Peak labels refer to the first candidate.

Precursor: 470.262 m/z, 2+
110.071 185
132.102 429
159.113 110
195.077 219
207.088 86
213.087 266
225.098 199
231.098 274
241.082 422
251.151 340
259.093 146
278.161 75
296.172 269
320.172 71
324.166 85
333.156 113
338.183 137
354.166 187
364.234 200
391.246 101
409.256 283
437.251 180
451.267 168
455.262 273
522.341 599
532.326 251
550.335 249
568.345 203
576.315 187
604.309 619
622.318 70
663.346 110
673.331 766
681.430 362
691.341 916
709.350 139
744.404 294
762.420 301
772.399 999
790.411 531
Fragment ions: y1 = 132.102; y4 = 455.262; y5 = 568.345; y6 = 681.430; b2 = 259.093; b5 = 622.318; b6 = 709.350; y4-H2O = 437.251; y5-H2O = 550.335; b2-H2O = 241.082; b3-H2O = 354.166; b5-H2O = 604.309; b6-H2O = 691.341; b7-H2O = 790.411; a2 = 231.098; internal-HS-H2O = 207.088; internal-HS = 225.098; internal-LH = 251.151; internal-LHS-H2O = 320.172; internal-HSV = 324.166; internal-LHS = 338.183; internal-LLH = 364.234; internal-LLHS = 451.267; imm. H = 110.071
Proposed peptide: EELLHSVL (very high)
Chemical formula: C42H70N10O14; Calculated monoisotopic mass: 938.5073 Da; Matched intensity: 57%; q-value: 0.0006; Protein match: Cap-specific mRNA (nucleoside-2'-O-)-methyltransferase 1 (CMTR1, Q8N1G2); Position in protein: 193-200; Taxon: Homo sapiens; Measured neutral mass: 938.509 Da

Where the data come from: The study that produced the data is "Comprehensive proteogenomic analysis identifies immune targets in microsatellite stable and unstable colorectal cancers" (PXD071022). Sample organism: Homo sapiens. Sample conditions: material: primary tumor tissue (colon); clinical group: colorectal adenocarcinoma; extract: HLA class I peptides (W6/32 immunoprecipitation). Enzyme field: none; sample not digested. Instrument = Orbitrap Ascend.